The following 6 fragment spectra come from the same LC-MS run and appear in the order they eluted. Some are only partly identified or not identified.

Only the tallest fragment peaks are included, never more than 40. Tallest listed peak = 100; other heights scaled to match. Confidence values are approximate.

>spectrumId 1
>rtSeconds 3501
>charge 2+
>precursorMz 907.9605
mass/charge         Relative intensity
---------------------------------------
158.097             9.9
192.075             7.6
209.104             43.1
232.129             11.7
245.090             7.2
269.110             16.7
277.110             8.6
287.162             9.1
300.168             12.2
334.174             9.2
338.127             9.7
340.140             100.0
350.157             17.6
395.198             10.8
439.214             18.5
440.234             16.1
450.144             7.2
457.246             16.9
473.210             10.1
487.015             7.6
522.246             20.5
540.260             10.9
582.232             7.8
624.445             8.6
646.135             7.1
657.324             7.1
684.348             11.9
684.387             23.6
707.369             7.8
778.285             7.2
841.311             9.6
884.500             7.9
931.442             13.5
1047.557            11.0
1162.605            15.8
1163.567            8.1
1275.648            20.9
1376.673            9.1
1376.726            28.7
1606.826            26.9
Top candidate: AHMVTLDYTVQVPGAGR (0.99)
Peak annotations: 209.104 b2; 269.110 int HM; 340.140 b3; 439.214 b4; 457.246 y5; 522.246 b5-H2O; 540.260 b5; 684.387 y7; 884.500 y9; 931.442 b8; 1047.557 y10; 1162.605 y11; 1275.648 y12; 1376.726 y13; 1606.826 y15

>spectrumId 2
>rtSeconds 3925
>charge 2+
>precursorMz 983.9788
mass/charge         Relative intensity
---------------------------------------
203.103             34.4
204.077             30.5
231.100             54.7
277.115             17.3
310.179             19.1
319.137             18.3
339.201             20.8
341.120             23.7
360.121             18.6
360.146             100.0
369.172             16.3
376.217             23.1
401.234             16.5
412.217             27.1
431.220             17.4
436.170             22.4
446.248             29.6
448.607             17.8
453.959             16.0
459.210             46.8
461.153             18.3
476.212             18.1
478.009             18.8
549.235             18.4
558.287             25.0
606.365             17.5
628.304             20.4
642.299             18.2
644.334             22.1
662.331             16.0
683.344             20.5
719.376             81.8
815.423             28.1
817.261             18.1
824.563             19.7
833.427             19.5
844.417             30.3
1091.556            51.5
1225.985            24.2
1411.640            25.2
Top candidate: TEEVVGNFMQIGSQATQK (0.90)
Peak annotations: 203.103 a2; 231.100 b2; 360.146 b3; 376.217 y3; 431.220 a4; 459.210 b4; 558.287 b5; 644.334 y6-H2O; 719.376 y7; 815.423 y8-NH3; 1091.556 y10

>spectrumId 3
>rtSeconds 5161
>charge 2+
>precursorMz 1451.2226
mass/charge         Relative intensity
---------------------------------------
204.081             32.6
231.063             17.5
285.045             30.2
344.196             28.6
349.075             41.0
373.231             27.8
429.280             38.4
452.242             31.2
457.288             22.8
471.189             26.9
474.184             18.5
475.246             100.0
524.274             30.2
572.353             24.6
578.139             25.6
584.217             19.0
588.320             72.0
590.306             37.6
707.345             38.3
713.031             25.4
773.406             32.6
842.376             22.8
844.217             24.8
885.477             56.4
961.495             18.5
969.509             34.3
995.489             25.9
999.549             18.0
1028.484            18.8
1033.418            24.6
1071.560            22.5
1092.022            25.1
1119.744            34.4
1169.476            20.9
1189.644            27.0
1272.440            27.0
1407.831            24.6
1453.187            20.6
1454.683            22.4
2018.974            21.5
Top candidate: MPFVIPSINWGGEVIPHAAAQEHSWK (0.60)
Peak annotations: 344.196 int PFV; 475.246 b4; 588.320 b5; 885.477 b8; 999.549 b9

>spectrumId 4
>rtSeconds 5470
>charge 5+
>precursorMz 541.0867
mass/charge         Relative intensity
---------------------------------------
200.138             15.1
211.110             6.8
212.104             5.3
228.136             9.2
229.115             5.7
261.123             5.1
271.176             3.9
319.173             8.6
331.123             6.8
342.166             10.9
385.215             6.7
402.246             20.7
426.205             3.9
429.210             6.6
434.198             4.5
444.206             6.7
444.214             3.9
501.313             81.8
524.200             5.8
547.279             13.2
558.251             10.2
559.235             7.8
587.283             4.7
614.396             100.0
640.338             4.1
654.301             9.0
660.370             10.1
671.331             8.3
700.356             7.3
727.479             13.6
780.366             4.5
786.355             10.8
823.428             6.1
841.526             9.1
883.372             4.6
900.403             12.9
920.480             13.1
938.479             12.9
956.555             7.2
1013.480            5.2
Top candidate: DHGGSIVNIIVLLNNGFPTAAHSGAAR (0.60)
Peak annotations: 444.214 y5-NH3; 780.366 b8; 823.428 y9-H2O; 920.480 y10-H2O; 938.479 y10

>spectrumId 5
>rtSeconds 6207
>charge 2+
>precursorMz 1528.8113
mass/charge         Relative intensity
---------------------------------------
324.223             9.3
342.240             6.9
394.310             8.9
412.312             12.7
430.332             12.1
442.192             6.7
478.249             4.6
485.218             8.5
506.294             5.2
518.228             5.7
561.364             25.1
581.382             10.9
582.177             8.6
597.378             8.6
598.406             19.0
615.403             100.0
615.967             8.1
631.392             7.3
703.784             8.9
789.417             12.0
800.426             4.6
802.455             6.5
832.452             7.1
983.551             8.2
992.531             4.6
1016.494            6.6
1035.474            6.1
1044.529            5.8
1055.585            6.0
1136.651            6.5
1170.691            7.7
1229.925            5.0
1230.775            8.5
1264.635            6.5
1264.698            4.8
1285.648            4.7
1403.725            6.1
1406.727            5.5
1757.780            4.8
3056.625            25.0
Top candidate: ADVYLVQVLYHVEELDPSALANFPLLK (0.60)
Peak annotations: 789.417 b7; 983.551 b9-H2O; 1170.691 y11; 1285.648 b23-NH3^2; 3056.625 precursor

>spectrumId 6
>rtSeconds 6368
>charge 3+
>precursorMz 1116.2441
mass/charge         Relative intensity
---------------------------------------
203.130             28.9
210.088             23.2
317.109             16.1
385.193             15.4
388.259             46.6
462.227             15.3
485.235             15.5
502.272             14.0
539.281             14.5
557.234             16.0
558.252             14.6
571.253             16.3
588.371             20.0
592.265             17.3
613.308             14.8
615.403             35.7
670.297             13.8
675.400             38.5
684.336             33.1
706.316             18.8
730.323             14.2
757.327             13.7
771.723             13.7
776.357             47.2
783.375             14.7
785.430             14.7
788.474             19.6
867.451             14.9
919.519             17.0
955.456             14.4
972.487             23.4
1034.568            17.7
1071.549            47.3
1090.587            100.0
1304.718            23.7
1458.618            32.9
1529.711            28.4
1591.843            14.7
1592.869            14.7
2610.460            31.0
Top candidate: EKGFDQAPVVNESGAILGMVTLGNMLSSLLAGK (0.90)
Peak annotations: 388.259 y4; 462.227 b4; 539.281 int PVVNE; 588.371 y6; 675.400 y7; 776.357 b7; 788.474 y8; 919.519 y9; 955.456 b9-NH3; 972.487 b9; 1071.549 b10; 1090.587 y11; 1304.718 y13; 1529.711 b15; 1591.843 y16

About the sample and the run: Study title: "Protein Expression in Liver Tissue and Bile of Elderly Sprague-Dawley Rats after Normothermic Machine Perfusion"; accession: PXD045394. Source species: Rattus norvegicus. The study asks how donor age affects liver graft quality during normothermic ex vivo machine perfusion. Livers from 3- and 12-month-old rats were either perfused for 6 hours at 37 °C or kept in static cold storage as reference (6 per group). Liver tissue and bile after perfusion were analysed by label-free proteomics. Conditions of this sample: strain: Sprague-Dawley; material: liver tissue. For digestion, trypsin was used. Note that the instrument was impact II.